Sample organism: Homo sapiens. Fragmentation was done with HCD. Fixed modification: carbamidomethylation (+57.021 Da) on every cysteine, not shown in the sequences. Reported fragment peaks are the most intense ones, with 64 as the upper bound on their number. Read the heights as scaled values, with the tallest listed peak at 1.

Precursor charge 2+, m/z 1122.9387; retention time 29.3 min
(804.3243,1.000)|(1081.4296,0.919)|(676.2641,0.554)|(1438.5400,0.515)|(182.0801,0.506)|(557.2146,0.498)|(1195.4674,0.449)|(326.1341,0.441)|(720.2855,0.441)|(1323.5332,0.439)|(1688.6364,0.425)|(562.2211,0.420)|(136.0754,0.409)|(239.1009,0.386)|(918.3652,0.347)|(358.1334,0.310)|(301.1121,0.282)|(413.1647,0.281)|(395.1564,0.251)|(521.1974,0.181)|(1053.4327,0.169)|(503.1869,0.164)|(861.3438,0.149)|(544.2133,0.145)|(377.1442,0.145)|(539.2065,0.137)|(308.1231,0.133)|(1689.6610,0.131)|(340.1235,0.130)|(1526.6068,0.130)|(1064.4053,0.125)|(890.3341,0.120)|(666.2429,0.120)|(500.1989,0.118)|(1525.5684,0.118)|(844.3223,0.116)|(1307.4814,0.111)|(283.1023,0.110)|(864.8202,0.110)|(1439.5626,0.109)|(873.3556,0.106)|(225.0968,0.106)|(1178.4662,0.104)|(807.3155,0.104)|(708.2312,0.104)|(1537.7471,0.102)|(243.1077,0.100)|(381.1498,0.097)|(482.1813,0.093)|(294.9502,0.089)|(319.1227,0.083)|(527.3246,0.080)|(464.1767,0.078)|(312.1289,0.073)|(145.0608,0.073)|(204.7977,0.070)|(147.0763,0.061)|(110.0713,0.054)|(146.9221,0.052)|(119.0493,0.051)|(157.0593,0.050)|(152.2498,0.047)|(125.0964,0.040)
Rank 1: HSSSYNQGGYNQDSYGSSSGY
Confidence: very strong
Runners-up: -
Modified residues: none; Molecular formula: C93H125N27O39; Matched intensity: 81%; Bonds covered: 18 of 20; Source protein: Synaptoporin (SYNPR, Q8TBG9); Species: Homo sapiens; Observed mass: 2243.863 Da; Residues whose order the peaks leave open: H1-S2, S4-Y5
Peak identities: 804.3243 (b7) | 1081.4296 (b10) | 676.2641 (b6) | 1438.5400 (b13) | 182.0801 (y1) | 557.2146 (y6) | 1195.4674 (b11) | 326.1341 (y3) | 720.2855 (y7) | 1323.5332 (b12) | 1688.6364 (b15) | 562.2211 (b5) | 136.0754 (immonium Y) | 239.1009 (y2) | 918.3652 (b9) | 358.1334 (NQD internal) | 413.1647 (y4) | 395.1564 (y4-H2O) | 521.1974 (YNQD internal) | 1053.4327 (a10) | 861.3438 (b8) | 544.2133 (b5-H2O) | 539.2065 (y6-H2O) | 308.1231 (y3-H2O) | 1064.4053 (b10-NH3) | 500.1989 (y5) | 1525.5684 (b14) | 844.3223 (b8-NH3) | 864.8202 (b16-NH3++) | 225.0968 (b2) | 807.3155 (y8) | 243.1077 (NQ internal) | 381.1498 (b4-H2O) | 482.1813 (y5-H2O) | 319.1227 (GSSS internal) | 312.1289 (b3) | 145.0608 (GS internal) | 110.0713 (immonium H)